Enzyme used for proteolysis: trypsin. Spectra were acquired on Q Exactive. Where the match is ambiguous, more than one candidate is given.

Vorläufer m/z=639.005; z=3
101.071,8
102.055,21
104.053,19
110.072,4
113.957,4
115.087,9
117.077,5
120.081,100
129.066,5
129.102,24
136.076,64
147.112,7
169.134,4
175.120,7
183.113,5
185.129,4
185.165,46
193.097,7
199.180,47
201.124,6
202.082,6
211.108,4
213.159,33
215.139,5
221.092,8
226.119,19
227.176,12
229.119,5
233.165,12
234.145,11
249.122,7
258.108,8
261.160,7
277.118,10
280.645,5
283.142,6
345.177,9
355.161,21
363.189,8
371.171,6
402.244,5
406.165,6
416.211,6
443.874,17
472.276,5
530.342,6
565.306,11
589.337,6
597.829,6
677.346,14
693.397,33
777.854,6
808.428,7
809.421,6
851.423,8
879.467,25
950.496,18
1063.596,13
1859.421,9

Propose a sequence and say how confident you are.
ILGYFEELAADYGAVRK
Reliability: high, 99%

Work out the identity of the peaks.
120.081 immonium F | 136.076 immonium Y | 199.180 a(2) | 693.397 y(6) | 879.467 y(8) | 129.102 y(1)-H2O | 102.055 immonium E | 950.496 y(9) | 1063.596 y(10) | 227.176 b(2) | 277.118 int. FE | 221.092 int. GY | 101.071 int. GA-CO | 258.108 int. AAD | 808.428 y(7) | 249.122 int. FE-CO | 147.112 y(1) | 193.097 int. GY-CO | 530.342 y(5) | 129.066 int. GA | 185.129 int. LA

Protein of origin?
Mannitol dehydrogenase family protein (FUT82_00220, A0AAE6M5X3, Treponema phagedenis), residues 505 to 521; it is shared, with other genes numbering 1.

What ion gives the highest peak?
Ion immonium F is the peak at m/z 120.081: the immonium ion of phenylalanine.